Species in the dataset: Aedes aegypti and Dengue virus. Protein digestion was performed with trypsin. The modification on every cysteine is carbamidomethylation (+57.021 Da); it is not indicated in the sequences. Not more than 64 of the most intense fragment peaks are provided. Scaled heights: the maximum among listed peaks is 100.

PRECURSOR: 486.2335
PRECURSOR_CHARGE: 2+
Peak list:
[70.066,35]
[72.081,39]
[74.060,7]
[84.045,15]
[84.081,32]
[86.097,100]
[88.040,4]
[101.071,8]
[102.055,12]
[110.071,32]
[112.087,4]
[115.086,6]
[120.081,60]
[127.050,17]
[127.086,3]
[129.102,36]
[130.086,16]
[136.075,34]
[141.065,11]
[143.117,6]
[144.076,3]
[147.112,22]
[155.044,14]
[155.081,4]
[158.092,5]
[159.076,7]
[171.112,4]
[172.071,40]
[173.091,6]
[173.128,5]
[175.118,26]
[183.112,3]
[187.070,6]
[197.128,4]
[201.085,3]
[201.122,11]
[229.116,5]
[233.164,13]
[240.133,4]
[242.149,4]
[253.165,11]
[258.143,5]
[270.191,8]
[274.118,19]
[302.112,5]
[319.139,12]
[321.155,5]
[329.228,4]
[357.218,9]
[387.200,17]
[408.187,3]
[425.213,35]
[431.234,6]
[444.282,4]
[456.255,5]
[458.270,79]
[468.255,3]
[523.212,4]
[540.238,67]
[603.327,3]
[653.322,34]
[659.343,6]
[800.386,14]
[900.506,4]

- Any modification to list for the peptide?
  None to report.

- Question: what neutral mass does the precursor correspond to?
  Multiplying (m/z − 1.00728) by 2 gives a neutral mass of 970.452 Da.

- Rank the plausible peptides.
  GNFIDSYR - firm

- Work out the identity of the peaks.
  y1+	175.118
y3+	425.213
y4+	540.238
y5+	653.322
y6+	800.386
b2+	172.071
b3+	319.139
y1-NH3+	158.092
y2-NH3+	321.155
y3-NH3+	408.187
y4-NH3+	523.212
b2-NH3+	155.044
b3-NH3+	302.112
a2+	144.076
internal-ID-CO	201.122
internal-ID	229.116
Imm-L/I	86.097
Imm-D	88.040
Imm-R-NH3	112.087
Imm-F	120.081
Imm-Y	136.075